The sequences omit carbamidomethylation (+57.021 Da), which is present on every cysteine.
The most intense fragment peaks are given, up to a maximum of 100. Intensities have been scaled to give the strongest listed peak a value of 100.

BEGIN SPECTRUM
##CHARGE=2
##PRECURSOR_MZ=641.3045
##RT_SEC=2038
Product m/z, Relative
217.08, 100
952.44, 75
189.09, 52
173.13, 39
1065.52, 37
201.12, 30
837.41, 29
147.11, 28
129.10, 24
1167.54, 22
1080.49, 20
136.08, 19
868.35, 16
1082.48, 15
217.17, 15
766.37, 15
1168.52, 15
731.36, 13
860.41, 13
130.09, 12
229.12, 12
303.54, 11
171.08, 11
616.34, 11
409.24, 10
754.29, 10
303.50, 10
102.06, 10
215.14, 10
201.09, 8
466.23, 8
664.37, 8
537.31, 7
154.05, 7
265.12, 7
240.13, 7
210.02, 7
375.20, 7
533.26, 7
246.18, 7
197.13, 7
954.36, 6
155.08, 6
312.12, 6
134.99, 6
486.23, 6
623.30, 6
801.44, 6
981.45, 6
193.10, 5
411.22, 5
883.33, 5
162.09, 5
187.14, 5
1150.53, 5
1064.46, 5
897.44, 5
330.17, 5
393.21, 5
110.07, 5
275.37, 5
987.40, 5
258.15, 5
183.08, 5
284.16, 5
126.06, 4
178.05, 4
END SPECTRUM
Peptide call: SEIDANDQYVK
Confidence in the match: confident, 99%
Elemental formula: C54H84N14O22
Theoretical neutral mass: 1280.5885 Da
Bond coverage: 8 of 10
Neutral mass: 1280.594 Da
Order not fixed by the main ion series: S1-E2, N6-D7
Assigned peaks:
* 147.11 = y1
* 246.18 = y2
* 409.24 = y3
* 537.31 = y4
* 766.37 = y6
* 837.41 = y7
* 952.44 = y8
* 1065.52 = y9
* 533.26 = y9++
* 217.08 = b2
* 330.17 = b3
* 129.10 = y1-H2O
* 130.09 = y1-NH3
* 189.09 = a2
* 201.12 = ID-CO internal
* 229.12 = ID internal
* 102.06 = imm. E
* 136.08 = imm. Y

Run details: Species of origin: Cohnella sp. Digestion of the proteins employed trypsin. Precursors were fragmented using HCD; instrument: Q Exactive HF.